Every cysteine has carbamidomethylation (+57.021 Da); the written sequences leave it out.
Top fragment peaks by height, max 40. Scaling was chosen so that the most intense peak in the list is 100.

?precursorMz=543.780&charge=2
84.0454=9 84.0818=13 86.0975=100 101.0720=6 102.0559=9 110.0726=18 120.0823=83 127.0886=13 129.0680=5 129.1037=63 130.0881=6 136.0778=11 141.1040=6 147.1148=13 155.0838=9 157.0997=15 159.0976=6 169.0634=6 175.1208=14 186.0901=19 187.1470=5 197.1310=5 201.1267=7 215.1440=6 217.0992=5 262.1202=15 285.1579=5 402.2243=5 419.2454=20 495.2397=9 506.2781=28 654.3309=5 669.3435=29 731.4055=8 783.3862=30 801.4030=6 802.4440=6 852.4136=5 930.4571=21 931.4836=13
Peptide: GVFNYSPFR [0.99]
Chemical formula: C52H71N13O13
Calculated monoisotopic mass: 1085.5294 Da
Intensity explained: 50%
Precursor neutral mass: 1085.545 Da
Marked peaks:
| m/z | ion |
|---|---|
| 120.0823 | immonium F |
| 129.1037 | a2 |
| 136.0778 | immonium Y |
| 157.0997 | b2 |
| 175.1208 | y1 |
| 262.1202 | int(FN) |
| 419.2454 | y3 |
| 506.2781 | y4 |
| 669.3435 | y5 |
| 783.3862 | y6 |
| 930.4571 | y7 |

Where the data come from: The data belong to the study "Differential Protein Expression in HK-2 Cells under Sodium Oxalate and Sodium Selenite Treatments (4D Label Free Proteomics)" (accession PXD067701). The sample was taken from Homo sapiens. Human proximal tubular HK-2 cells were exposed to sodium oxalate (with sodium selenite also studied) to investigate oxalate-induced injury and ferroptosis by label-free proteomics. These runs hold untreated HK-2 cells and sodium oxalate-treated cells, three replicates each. Sample conditions: strain: HK-2; material: cells. The peptides result from digestion with trypsin. Instrument: Q Exactive (fragmentation by HCD).